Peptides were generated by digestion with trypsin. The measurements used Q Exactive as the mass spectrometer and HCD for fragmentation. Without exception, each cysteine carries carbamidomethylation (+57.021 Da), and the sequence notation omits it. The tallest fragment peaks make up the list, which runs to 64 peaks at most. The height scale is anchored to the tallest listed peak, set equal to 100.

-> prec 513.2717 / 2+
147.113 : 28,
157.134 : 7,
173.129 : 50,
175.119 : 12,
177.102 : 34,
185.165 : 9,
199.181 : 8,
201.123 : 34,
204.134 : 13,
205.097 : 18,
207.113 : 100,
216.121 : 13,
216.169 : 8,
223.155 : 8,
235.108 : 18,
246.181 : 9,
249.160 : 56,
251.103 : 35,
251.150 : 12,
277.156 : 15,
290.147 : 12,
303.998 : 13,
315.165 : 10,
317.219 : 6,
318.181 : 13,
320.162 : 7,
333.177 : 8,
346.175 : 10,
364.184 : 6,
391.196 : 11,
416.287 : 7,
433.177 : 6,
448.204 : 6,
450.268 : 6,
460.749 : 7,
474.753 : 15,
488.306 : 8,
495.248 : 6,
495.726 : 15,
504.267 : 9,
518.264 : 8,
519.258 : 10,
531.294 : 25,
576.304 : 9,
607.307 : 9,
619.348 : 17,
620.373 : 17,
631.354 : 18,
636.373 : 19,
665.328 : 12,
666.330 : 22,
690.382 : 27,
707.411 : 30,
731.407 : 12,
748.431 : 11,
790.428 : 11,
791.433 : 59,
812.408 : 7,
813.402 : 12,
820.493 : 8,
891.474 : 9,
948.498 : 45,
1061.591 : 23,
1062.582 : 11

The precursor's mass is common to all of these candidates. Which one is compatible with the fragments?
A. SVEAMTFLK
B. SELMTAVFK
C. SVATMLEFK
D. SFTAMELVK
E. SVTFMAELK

Option D.

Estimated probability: 99%
Labelled peaks: 147.113 y1+, 246.181 y2+, 488.306 y4+, 619.348 y5+, 690.382 y6+, 791.433 y7+, 235.108 b2+, 460.749 y8-H2O++, 207.113 a2+, 504.267 parent-H2O++, 320.162 int(FTA), 433.177 int(TAME)
Probably mixed in: LYSILGTTLKDEGK (3+, m/z 513.29): 204.134 y2+, 277.156 b2+, 333.177 y3+, 364.184 b3+, 448.204 y4+, 790.428 y7+, 891.474 y8+, 948.498 y9+